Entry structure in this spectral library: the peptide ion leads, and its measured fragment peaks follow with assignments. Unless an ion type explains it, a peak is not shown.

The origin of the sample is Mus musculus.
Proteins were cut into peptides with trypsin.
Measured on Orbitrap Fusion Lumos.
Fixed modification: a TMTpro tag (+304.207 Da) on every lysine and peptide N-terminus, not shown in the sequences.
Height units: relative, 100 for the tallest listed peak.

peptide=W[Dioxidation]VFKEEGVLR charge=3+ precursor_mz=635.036
120.081 23 imm. F
158.092 16 y_1-NH3
175.119 100 y_1
271.176 14 y_2-NH3
288.202 12 y_2
305.214 28 whole tag
444.293 65 y_4
523.283 32 b_1
567.841 6 y_7²⁺
573.335 37 y_5
594.358 7 a_2
622.352 18 b_2
702.377 17 y_6
769.419 15 b_3
1134.679 5 y_7
1201.719 18 b_4
1281.744 17 y_8
1330.765 16 b_5
1380.816 15 y_9
1459.807 19 b_6
1516.827 35 b_7
1587.898 13 a_8
1615.896 25 b_8
Est. probability: 90%

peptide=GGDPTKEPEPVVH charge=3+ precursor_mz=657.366
110.071 27 imm. H
156.076 100 y_1
255.144 39 y_2
451.265 23 y_4
534.282 70 b_3
986.541 15 internal PTKEPE
1164.680 22 b_6
1293.722 75 b_7
1436.798 15 y_10
1491.820 13 a_9
1519.816 77 b_9
1616.867 14 b_10
1687.940 15 a_11
1715.933 40 b_11
Est. probability: 99%

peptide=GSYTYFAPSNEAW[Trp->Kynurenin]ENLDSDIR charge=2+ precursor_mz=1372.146
175.119 21 y_1
271.176 5 y_2-NH3
288.203 100 y_2
305.215 7 whole tag
334.240 5 a_1
362.235 12 b_1
421.274 7 a_2
428.178 5 internal YTY
449.267 19 b_2
490.261 41 y_4
584.336 17 a_3
605.290 8 y_5
612.332 16 b_3
685.386 7 a_4
695.368 5 b_4-H2O
713.378 27 b_4
815.381 7 y_7-NH3
832.415 12 y_7
848.444 15 a_5
858.430 10 b_5-H2O
876.443 37 b_5
961.457 7 y_8
995.513 15 a_6
1023.508 39 b_6
1094.547 29 b_7
1134.503 14 y_9-NH3
1151.537 7 y_9
1222.570 13 y_10
1649.738 18 y_14
1720.764 9 y_15
Est. probability: 90%

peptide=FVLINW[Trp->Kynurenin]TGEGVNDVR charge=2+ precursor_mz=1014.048
158.092 3 y_1-NH3
175.118 19 y_1
244.092 2 internal GEG
257.160 4 y_2-NH3
274.187 100 y_2
305.124 2 internal NW[Trp->Kynurenin]
305.214 17 whole tag
329.145 3 internal VND
372.187 2 y_3-NH3
386.166 3 internal GVND
389.214 2 y_3
424.287 17 a_1
452.282 51 b_1
486.229 4 y_4-NH3
503.257 3 y_4
523.354 9 a_2
551.349 40 b_2
636.438 4 a_3
659.345 24 y_6
664.433 41 b_3
749.522 2 a_4
777.517 18 b_4
788.386 3 y_7
845.409 7 y_8
891.559 9 b_5
946.455 9 y_9
1081.632 4 b_6
1119.503 16 y_10-NH3
1136.529 7 y_10
1182.678 3 b_7
1233.545 5 y_11-NH3
1250.571 21 y_11
1363.653 18 y_12
1368.746 2 b_9
1476.734 17 y_13
1575.807 13 y_14
1753.899 2 b_13
Est. probability: 90%

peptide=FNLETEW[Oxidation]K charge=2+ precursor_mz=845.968
305.213 63 whole tag
424.286 25 a_1
451.319 95 y_1
452.281 49 b_1
566.324 61 b_2
635.381 100 y_2-H2O
653.393 18 y_2
679.403 24 b_3
782.437 30 y_3
808.448 74 b_4
837.453 24 precursor-NH3²⁺
883.480 28 y_4
909.506 42 b_5
1012.517 21 y_5
1020.525 22 b_6-H2O
1038.542 61 b_6
1239.640 23 y_7
1240.620 21 b_7
Est. probability: 90%